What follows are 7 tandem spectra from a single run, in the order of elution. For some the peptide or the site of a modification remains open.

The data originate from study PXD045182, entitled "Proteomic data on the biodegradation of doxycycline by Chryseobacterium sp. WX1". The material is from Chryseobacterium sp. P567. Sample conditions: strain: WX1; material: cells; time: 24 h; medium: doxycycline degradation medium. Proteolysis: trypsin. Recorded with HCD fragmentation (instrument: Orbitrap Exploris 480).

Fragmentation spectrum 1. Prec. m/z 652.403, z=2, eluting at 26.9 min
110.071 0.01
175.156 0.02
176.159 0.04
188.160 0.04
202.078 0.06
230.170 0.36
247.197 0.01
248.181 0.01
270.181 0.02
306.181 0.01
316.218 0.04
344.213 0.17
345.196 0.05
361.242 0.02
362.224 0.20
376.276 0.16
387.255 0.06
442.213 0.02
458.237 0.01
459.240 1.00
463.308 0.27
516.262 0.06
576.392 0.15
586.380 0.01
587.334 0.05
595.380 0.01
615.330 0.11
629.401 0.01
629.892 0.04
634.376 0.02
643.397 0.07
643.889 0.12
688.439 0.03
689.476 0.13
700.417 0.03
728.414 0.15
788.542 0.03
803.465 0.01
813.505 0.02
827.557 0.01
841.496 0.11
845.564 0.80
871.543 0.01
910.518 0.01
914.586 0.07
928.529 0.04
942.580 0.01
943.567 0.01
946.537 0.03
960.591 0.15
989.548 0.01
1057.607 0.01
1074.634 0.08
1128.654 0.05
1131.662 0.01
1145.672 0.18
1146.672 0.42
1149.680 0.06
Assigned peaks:
376.276 y1 +K[TMT6plex]
463.308 y2 +S
576.392 y3 +I
689.476 y4 +L
788.542 y5 +V
845.564 y6 +G
960.591 y7 +N[Deamidated]
344.213 b1 +[TMT6plex]-N
459.240 b2 +N[Deamidated]
516.262 b3 +G
615.330 b4 +V
728.414 b5 +L
841.496 b6 +I
928.529 b7 +S
827.557 y6-H2O
942.580 y7-H2O
943.567 y7-NH3
442.213 b2-NH3
910.518 b7-H2O
316.218 a1
587.334 a4
700.417 a5
813.505 a6
643.397 precursor-H2O^2+
643.889 precursor-NH3^2+
270.181 int(GVL)
230.170 whole tag
Match: [TMT6plex]-NN[Deamidated]GVLISK[TMT6plex]
Confidence: 0.99

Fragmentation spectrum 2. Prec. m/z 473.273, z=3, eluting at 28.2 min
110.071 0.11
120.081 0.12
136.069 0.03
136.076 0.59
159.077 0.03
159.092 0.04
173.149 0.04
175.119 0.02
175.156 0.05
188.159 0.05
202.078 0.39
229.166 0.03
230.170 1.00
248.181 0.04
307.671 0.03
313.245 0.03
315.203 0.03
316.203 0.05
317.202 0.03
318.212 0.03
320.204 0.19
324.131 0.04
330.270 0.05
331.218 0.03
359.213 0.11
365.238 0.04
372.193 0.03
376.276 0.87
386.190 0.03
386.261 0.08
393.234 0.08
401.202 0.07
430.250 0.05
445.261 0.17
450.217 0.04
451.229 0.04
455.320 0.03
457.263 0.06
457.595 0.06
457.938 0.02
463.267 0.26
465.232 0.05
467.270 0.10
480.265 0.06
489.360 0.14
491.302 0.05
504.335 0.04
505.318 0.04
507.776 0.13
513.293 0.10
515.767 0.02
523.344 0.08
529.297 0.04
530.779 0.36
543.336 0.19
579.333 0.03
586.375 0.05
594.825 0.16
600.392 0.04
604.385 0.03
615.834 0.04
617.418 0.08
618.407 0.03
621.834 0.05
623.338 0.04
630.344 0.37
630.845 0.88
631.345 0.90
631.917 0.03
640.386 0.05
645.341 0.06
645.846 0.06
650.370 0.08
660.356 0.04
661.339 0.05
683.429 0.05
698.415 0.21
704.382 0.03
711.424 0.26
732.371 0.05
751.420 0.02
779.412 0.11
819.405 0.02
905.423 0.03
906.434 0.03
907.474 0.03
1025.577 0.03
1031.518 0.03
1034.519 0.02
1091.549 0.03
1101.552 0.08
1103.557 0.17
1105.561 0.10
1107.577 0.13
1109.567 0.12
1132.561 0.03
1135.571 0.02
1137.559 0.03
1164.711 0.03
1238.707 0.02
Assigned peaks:
376.276 y1 +K[TMT6plex]
489.360 y2 +L
617.418 y3 +Q
1025.577 y7
513.293 y7^2+
393.234 b1 +[TMT6plex]-Y
480.265 b2 +S
579.333 b3 +V
650.370 b4 +A
600.392 y3-NH3
751.420 y4-NH3
365.238 a1
467.270 precursor-H2O^3+
136.076 Y immonium
230.170 whole tag
Match: [TMT6plex]-YSVAEQLK[TMT6plex] + a sodium ion in place of a proton (+21.982 Da) (site open)
Confidence: 0.90

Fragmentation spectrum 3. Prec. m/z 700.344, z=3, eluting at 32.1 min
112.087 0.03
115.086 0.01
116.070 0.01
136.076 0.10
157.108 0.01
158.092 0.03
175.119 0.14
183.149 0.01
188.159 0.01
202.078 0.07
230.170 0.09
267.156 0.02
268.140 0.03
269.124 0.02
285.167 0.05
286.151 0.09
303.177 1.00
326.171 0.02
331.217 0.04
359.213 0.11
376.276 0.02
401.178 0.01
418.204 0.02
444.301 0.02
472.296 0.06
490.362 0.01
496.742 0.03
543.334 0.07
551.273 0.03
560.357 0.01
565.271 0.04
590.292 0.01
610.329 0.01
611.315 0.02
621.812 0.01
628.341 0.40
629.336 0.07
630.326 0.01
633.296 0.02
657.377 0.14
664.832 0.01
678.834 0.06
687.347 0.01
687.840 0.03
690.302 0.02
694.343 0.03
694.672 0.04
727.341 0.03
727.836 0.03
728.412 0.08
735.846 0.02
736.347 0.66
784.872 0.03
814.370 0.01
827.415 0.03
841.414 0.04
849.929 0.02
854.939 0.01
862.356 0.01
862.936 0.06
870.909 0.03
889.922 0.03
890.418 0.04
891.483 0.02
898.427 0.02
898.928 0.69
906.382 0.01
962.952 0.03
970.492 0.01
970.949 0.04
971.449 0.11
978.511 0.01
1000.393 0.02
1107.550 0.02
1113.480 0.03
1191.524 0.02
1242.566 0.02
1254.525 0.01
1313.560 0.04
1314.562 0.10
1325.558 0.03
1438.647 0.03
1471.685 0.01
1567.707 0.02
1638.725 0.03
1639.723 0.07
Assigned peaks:
175.119 y1 +R
303.177 y2 +Q
418.204 y3 +D
628.341 y5 +PI
970.492 y8 +LND
814.370 y14^2+
870.909 y15^2+ +I
359.213 b1 +[TMT6plex]-E
472.296 b2 +I
543.334 b3 +A
657.377 b4 +N
728.412 b5 +A
891.483 b6 +Y
978.511 b7 +S
1471.685 b11
157.108 y1-H2O
158.092 y1-NH3
285.167 y2-H2O
286.151 y2-NH3
401.178 y3-NH3
610.329 y5-H2O
611.315 y5-NH3
1191.524 y10-NH3
331.217 a1
444.301 a2
694.343 precursor-H2O^3+
694.672 precursor-NH3^3+
326.171 int(DPI)
112.087 R-NH3 immonium
136.076 Y immonium
230.170 whole tag
Match: [TMT6plex]-EIANAYSELNDPIDQR with a sodium ion in place of a proton (+21.982 Da) (unlocalised)
Confidence: 0.90

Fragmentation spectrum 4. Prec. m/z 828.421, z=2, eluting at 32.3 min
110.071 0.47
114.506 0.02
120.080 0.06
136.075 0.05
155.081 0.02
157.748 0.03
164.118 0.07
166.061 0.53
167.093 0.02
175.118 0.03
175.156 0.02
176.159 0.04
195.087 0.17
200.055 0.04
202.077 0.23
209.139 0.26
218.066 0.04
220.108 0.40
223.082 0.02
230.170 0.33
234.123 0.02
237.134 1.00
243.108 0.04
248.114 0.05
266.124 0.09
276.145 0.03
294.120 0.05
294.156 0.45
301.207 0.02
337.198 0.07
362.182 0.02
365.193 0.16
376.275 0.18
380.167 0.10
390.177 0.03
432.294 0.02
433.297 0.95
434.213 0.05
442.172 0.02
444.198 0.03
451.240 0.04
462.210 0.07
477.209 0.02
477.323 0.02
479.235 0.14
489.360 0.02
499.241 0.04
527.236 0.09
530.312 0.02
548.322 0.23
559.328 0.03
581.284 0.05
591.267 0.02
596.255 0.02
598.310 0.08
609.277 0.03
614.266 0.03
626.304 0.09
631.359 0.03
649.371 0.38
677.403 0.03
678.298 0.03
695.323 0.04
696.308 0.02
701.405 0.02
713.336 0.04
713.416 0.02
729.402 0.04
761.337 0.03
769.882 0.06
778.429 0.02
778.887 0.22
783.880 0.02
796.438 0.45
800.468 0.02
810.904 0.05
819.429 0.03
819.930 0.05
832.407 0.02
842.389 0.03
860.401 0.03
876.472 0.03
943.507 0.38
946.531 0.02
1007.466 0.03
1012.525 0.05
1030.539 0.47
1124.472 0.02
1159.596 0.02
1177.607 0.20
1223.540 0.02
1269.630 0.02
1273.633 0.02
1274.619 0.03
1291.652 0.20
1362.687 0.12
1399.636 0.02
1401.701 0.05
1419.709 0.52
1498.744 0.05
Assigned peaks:
376.275 y1 +K[TMT6plex]
433.297 y2 +G
548.322 y3 +D
649.371 y4 +T
796.438 y5 +F
943.507 y6 +F
1030.539 y7 +S
1177.607 y8 +F
1291.652 y9 +N
1362.687 y10 +A
1419.709 y11 +G
778.887 y12^2+ +H
237.134 b2 +VH
294.156 b3 +G
365.193 b4 +A
479.235 b5 +N
626.304 b6 +F
713.336 b7 +S
860.401 b8 +F
1007.466 b9 +F
1223.540 b11 +TD
530.312 y3-H2O
631.359 y4-H2O
778.429 y5-H2O
1012.525 y7-H2O
1159.596 y8-H2O
1273.633 y9-H2O
1274.619 y9-NH3
1401.701 y11-H2O
769.882 y12-H2O^2+
276.145 b3-H2O
462.210 b5-NH3
609.277 b6-NH3
695.323 b7-H2O
696.308 b7-NH3
842.389 b8-H2O
209.139 a2
337.198 a4
451.240 a5
598.310 a6
832.407 a8
167.093 int(HG-CO)
195.087 int(HG)
243.108 int(GAN)
266.124 int(HGA)
380.167 int(HGAN)
390.177 int(GANF)
110.071 H immonium
120.080 F immonium
230.170 whole tag
Match: VHGANFSFFTDGK[TMT6plex]
Confidence: 0.99

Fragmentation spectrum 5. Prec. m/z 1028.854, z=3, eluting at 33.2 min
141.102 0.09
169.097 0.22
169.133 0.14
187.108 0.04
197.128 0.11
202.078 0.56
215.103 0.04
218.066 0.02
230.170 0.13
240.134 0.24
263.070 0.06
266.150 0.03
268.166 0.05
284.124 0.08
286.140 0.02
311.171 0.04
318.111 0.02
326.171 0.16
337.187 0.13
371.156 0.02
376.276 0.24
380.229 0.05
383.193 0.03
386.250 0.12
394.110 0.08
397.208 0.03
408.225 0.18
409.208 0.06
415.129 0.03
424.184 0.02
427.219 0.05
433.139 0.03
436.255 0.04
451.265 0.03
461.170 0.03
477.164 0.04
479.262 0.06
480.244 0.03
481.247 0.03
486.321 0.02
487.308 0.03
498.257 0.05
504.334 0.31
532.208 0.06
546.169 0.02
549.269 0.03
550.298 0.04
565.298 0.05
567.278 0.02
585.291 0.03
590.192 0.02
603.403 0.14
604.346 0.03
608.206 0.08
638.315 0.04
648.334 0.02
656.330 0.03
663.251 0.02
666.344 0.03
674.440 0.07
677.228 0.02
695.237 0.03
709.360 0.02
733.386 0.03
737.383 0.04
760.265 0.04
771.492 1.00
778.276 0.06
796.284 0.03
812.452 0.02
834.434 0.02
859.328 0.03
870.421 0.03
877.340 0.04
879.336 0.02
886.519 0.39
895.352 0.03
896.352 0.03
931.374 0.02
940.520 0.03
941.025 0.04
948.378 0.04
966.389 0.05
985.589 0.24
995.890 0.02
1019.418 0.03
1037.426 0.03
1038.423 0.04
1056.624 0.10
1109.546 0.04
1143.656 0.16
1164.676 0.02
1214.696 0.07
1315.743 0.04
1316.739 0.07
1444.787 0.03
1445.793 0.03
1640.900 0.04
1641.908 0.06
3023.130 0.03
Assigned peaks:
376.276 y1 +K[TMT6plex]
504.334 y2 +Q
603.403 y3 +V
674.440 y4 +A
771.492 y5 +P
386.250 y5^2+
886.519 y6 +D
985.589 y7 +V
1056.624 y8 +A
1143.656 y9 +S
1214.696 y10 +A
1315.743 y11 +T
1444.787 y12 +E
1640.900 y14 +PV
940.520 y17^2+ +PAA
215.103 b2 +DV
477.164 b4 +M[Oxidation]D
608.206 b5 +M
695.237 b6 +S
796.284 b7 +T
895.352 b8 +V
966.389 b9 +A
1037.426 b10 +A
486.321 y2-H2O
487.308 y2-NH3
590.192 b5-H2O
677.228 b6-H2O
778.276 b7-H2O
877.340 b8-H2O
948.378 b9-H2O
1019.418 b10-H2O
187.108 a2
141.102 int(AP-CO)
169.097 int(AP)
169.133 int(PV-CO)
197.128 int(PV)
240.134 int(AAP)
263.070 int(M[Oxidation]D)
266.150 int(PAP)
268.166 int(APV)
284.124 int(DPA)
286.140 int(AVD)
311.171 int(AAPA)
326.171 int(PVE)
337.187 int(APAP)
383.193 int(AVDP)
394.110 int(M[Oxidation]DM)
397.208 int(APVE)
408.225 int(PAPAA)
427.219 int(PVET)
436.255 int(PAAPV)
498.257 int(PVETA)
565.298 int(PAAPVE)
585.291 int(PVETAS)
230.170 whole tag
941.025 y17^2+ isotope
1038.423 b10 isotope
1445.793 y12 isotope
1641.908 y14 isotope
Match: DVM[Oxidation]DMSTVAAPAPAAPVETASAVDPAVQK[TMT6plex]
Confidence: 0.50
Other contenders: DVMDM[Oxidation]STVAAPAPAAPVETASAVDPAVQK[TMT6plex] - 0.45
The peaks do not settle the modification site.

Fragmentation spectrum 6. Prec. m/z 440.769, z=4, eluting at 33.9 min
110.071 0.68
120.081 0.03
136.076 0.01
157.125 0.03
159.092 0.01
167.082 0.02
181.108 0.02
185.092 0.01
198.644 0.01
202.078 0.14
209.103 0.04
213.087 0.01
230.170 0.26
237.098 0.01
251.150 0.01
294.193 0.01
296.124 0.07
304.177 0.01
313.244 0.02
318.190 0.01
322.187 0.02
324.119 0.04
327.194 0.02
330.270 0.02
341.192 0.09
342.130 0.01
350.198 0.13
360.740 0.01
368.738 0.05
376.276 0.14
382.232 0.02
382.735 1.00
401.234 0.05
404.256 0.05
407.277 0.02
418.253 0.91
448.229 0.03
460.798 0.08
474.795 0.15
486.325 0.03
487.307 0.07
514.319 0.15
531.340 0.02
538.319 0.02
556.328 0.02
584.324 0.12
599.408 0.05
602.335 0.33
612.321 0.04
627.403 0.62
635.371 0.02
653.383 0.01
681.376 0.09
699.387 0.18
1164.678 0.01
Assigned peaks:
376.276 y1 +K[TMT6plex]
487.307 y2 +E[Dehydrated]
602.335 y3 +D
699.387 y4 +P
350.198 y4^2+
401.234 b3 +[TMT6plex]-GGG
514.319 b4 +L
627.403 b5 +I
382.735 b6^2+ +H
418.253 b7^2+ +A
474.795 b8^2+ +I
531.340 b9^2+ +I
584.324 y3-H2O
681.376 y4-H2O
341.192 y4-H2O^2+
486.325 a4
599.408 a5
181.108 int(HA-CO)
185.092 int(PD-CO)
209.103 int(HA)
213.087 int(PD)
251.150 int(IH)
322.187 int(IHA)
324.119 int(PDE[Dehydrated])
110.071 H immonium
230.170 whole tag
Match: [TMT6plex]-GGGLIHAIIPDE[Dehydrated]K[TMT6plex]
Confidence: 0.65
Other contenders: [TMT6plex]-GGGLIHAIIPD[Dehydrated]EK[TMT6plex] - 0.25
The peaks do not settle the modification site.

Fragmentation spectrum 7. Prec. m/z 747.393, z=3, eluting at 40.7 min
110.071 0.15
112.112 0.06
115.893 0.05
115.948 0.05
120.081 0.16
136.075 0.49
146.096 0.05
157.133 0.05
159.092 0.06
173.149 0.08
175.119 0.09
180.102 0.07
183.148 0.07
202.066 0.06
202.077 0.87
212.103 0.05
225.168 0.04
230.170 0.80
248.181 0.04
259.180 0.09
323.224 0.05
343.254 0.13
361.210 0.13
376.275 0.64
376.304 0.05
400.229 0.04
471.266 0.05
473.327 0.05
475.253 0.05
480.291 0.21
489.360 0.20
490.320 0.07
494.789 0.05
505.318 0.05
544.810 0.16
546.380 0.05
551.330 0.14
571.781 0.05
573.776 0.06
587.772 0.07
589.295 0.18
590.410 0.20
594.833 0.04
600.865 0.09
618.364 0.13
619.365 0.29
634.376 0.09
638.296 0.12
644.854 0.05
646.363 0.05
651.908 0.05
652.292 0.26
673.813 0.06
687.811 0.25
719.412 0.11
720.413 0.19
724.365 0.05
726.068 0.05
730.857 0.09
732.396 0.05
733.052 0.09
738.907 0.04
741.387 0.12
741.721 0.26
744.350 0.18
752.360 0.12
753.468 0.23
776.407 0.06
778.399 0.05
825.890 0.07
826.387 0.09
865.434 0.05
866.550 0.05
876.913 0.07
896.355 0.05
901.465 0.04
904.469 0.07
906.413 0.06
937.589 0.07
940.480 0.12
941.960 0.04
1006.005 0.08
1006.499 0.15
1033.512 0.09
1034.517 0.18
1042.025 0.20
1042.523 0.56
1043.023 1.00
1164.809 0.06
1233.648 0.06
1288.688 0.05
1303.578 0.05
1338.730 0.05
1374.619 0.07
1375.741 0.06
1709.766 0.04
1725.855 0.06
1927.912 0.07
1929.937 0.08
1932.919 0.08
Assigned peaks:
376.275 y1 +K[TMT6plex]
489.360 y2 +I
590.410 y3 +T
753.468 y4 +Y
866.550 y5 +I
937.589 y6 +A
1288.688 y9 +AE[Cation:Na]E
644.854 y9^2+
1375.741 y10 +S
940.480 y14^2+
361.210 b1 +[TMT6plex]-M
475.253 b2 +N
589.295 b3 +N
752.360 b4 +Y
865.434 b5 +I
1303.578 b9
1374.619 b10 +A
724.365 a4
741.387 precursor-H2O^3+
741.721 precursor-NH3^3+
136.075 Y immonium
230.170 whole tag
Match: [TMT6plex]-MNNYISAEEAIYTIK[TMT6plex] plus a sodium ion in place of a proton (+21.982 Da), site not determined
Confidence: 0.90